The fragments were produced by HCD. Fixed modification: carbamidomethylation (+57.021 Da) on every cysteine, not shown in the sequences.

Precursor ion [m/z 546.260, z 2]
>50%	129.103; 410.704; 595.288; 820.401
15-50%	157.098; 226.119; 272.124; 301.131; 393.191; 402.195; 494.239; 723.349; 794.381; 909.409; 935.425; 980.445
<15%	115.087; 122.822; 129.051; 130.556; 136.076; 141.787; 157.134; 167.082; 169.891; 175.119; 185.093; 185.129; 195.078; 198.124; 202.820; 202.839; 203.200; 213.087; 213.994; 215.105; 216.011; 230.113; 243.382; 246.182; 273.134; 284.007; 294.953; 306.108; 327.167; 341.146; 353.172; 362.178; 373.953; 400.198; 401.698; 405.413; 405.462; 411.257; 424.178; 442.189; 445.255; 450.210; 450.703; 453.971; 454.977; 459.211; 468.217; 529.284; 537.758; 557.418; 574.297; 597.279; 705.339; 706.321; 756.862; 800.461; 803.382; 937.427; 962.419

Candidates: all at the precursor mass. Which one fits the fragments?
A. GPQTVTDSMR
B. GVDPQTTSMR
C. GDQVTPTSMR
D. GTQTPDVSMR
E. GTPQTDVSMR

Final answer: B, GVDPQTTSMR. How many b and y ions match? 3 for A, 12 for B, 3 for C, 2 for D and 2 for E.

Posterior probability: 0.99
Peaks accounted for: 175.12 = y1, 393.19 = y3, 494.24 = y4, 595.29 = y5, 723.35 = y6, 362.18 = y6^2, 820.40 = y7, 410.70 = y7^2, 935.43 = y8, 468.22 = y8^2, 157.10 = b2, 272.12 = b3, 705.34 = y6-H2O, 706.32 = y6-NH3, 353.17 = y6-H2O^2, 401.70 = y7-H2O^2, 402.20 = y7-NH3^2, 459.21 = y8-H2O^2, 129.10 = a2, 185.09 = int. DP-CO, 198.12 = int. PQ-CO, 213.09 = int. DP, 215.11 = int. VD, 226.12 = int. PQ, 230.11 = int. QT, 327.17 = int. PQT, 341.15 = int. DPQ